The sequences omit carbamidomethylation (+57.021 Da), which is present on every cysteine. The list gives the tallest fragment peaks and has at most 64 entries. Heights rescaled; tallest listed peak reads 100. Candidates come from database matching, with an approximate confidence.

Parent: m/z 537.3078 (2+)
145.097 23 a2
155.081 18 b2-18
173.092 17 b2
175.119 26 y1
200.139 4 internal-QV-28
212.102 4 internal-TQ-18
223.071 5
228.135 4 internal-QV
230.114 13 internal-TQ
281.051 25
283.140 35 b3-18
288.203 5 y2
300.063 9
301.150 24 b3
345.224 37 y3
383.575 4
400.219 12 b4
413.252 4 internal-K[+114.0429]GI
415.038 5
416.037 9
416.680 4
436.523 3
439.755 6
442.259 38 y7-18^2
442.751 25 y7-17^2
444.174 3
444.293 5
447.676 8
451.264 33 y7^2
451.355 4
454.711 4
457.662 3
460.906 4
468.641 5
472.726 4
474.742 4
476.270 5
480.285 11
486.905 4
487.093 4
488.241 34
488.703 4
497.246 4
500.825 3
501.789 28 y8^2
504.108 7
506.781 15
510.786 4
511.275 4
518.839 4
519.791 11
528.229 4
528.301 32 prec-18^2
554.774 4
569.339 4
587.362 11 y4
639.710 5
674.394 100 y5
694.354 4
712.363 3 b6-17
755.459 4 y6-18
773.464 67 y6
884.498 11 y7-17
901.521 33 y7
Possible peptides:
1) ATQVSK[+114.0429]GIR: firm
Calculated mass: 1072.5989 Da
Precursor mass error: +2.0 ppm
Share of listed intensity explained: 71%
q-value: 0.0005
Order not shown by the fragments: none

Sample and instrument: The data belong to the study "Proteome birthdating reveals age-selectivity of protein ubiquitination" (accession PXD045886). The sample comes from Homo sapiens. The study develops proteome birthdating, which barcodes proteins by their time of synthesis with NeuCode isotopic lysine labels, to measure turnover and the age distribution of ubiquitinated proteins in human cells. These two runs are vehicle (DMSO) treated replicates. Cell lysis in urea, trypsin or Lys-C digestion (S-Trap), optional Ke-GG antibody enrichment of ubiquitin remnant peptides or high-pH StageTip fractionation; nanoLC C18 120 min gradient on Orbitrap Fusion Lumos, DDA with 500K MS1 for NeuCode quantification. The sample was digested using trypsin. MS2 spectra: HCD, acquired on Orbitrap Fusion Lumos.